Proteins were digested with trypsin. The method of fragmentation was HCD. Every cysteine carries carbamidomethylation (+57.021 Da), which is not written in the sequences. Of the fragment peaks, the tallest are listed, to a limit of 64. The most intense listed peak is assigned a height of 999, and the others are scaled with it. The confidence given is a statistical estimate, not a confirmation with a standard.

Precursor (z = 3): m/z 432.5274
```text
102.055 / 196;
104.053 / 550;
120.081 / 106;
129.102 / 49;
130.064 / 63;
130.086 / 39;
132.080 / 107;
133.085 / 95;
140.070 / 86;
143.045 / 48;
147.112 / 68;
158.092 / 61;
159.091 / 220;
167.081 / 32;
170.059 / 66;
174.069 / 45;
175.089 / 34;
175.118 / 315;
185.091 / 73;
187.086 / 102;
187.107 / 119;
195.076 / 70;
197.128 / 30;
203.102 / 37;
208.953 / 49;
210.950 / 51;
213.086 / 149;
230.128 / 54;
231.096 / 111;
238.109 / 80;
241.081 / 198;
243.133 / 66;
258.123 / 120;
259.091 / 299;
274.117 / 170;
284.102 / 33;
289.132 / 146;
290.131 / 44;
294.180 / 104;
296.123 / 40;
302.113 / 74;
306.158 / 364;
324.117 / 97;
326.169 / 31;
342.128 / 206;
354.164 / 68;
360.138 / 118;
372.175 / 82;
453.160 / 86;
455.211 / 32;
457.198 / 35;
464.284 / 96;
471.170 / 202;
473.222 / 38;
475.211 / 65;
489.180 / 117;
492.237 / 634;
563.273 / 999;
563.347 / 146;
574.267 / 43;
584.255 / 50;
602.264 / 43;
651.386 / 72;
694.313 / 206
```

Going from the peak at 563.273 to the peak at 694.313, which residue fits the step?
A difference of 131.040 is observed; it matches methionine (M), residue mass 131.040.

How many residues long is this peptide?
It has 10 residues.

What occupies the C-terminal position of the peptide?
Arginine, written R.

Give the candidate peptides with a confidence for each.
ETEELMAWMR - 99%

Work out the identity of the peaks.
102.055: a1 | 104.053: Imm-M | 158.092: y1-17 | 159.091: Imm-W | 175.118: y1 | 203.102: a2 | 213.086: b2-18 | 230.128: internal-AW-28 | 231.096: b2 | 238.109: y3-17^2 | 241.081: internal-EE-18 | 243.133: internal-EL | 258.123: internal-AW | 259.091: internal-EE | 289.132: y2-17 | 306.158: y2 | 342.128: b3-18 | 354.164: internal-EEL-18 | 360.138: b3 | 372.175: internal-EEL | 471.170: b4-18 | 473.222: internal-TEEL | 475.211: y3-17 | 489.180: b4 | 492.237: y3 | 563.273: y4 | 574.267: a5 | 584.255: b5-18 | 602.264: b5 | 694.313: y5

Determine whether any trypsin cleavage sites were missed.
Zero missed sites.

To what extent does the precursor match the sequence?
Error in ppm: -6.3 (calculated m/z 432.5301).

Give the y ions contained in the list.
y1, y2, y3, y4 and y5.

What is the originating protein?
Heat shock protein 75 kDa, mitochondrial (TRAP1, Q12931), residues 578 to 587.